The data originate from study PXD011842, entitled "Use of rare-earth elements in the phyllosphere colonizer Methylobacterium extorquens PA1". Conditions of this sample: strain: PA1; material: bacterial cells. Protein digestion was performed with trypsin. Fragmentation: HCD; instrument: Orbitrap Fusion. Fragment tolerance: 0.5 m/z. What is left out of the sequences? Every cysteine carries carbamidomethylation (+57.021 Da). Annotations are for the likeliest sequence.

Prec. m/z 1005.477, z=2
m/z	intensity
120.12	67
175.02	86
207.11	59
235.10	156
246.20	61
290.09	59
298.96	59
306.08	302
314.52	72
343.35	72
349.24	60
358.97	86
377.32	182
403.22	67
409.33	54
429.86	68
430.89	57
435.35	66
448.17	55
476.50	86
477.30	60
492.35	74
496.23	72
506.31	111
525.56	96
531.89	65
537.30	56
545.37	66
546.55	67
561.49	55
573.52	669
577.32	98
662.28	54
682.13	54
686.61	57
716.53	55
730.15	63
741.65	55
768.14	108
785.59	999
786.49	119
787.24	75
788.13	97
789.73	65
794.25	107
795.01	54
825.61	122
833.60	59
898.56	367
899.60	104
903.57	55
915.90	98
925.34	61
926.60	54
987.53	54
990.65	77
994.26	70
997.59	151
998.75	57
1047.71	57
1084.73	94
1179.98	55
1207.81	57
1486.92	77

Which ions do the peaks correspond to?
- immonium F, 120.12
- y1+, 175.02
- a2+, 207.11
- b2+, 235.10
- y2+, 246.20
- b3+, 306.08
- a4+, 349.24
- b4+, 377.32
- y4+, 476.50
- b5-H2O+, 506.31
- y5+, 573.52
- b6-H2O+, 577.32
- y7+, 785.59
- y7+ 13C, 786.49
- b8+, 825.61
- y8+, 898.56
- y8+ 13C, 899.60
- b9+, 926.60
- y9+, 997.59
- y9+ 13C, 998.75
- y10+, 1084.73
- b12-H2O+, 1207.81
- y14+, 1486.92

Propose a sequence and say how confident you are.
  SFAAFADDTSVIPDPTEAR, confident

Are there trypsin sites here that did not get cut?
There are none.

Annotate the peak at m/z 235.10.
m/z 235.10 represents b2+, namely the first 2 residues (SF), charge 1+.